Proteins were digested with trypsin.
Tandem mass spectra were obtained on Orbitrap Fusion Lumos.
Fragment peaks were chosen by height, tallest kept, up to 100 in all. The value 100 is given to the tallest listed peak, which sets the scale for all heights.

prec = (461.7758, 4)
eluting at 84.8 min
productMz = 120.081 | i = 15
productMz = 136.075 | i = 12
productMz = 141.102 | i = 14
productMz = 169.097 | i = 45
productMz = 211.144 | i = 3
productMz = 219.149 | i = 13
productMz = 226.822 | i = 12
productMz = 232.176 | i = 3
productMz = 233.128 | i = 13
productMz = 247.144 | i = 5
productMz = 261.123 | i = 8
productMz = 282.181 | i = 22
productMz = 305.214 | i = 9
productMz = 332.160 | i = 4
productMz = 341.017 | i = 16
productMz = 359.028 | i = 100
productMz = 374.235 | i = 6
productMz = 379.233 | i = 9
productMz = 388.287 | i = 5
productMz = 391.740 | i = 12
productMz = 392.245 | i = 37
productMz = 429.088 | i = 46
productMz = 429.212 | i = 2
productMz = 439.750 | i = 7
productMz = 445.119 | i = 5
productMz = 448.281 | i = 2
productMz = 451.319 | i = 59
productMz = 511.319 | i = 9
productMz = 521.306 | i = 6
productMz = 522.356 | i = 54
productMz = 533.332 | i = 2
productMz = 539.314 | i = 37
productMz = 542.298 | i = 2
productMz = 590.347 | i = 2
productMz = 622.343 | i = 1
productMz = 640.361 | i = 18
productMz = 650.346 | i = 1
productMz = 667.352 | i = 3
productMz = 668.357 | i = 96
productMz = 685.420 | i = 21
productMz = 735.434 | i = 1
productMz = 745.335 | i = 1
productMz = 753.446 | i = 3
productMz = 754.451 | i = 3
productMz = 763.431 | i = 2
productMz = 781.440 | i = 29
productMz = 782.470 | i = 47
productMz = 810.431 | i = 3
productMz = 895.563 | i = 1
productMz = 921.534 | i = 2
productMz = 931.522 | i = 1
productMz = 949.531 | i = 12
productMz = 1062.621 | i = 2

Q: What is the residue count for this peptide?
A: Its length is 11 residues.

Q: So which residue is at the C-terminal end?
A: K, that is, lysine.

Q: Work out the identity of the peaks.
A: 451.32 -> y(1), 522.36 -> y(2), 685.42 -> y(3), 782.47 -> y(4), 391.74 -> y(4)(2+), 895.56 -> y(5), 448.28 -> y(5)(2+), 392.25 -> b(1), 539.31 -> b(2), 668.36 -> b(3), 781.44 -> b(4), 949.53 -> b(6), 1062.62 -> b(7), 521.31 -> b(2)-18, 650.35 -> b(3)-18, 763.43 -> b(4)-18, 931.52 -> b(6)-18, 511.32 -> a(2), 640.36 -> a(3), 753.45 -> a(4), 921.53 -> a(6), 141.10 -> PA-28 internal, 169.10 -> PA internal, 211.14 -> LP internal, 233.13 -> PY-28 internal, 261.12 -> PY internal, 282.18 -> LPA internal, 332.16 -> PYA internal, 379.23 -> PALP internal, 542.30 -> PALPY internal, 120.08 -> immonium F, 136.08 -> immonium Y, 305.21 -> tag ion

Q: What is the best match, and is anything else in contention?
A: (tmtpro)-SFELPALPYAK(tmtpro) (confidence 99%)

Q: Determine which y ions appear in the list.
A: y1, y2, y3, y4 and y5.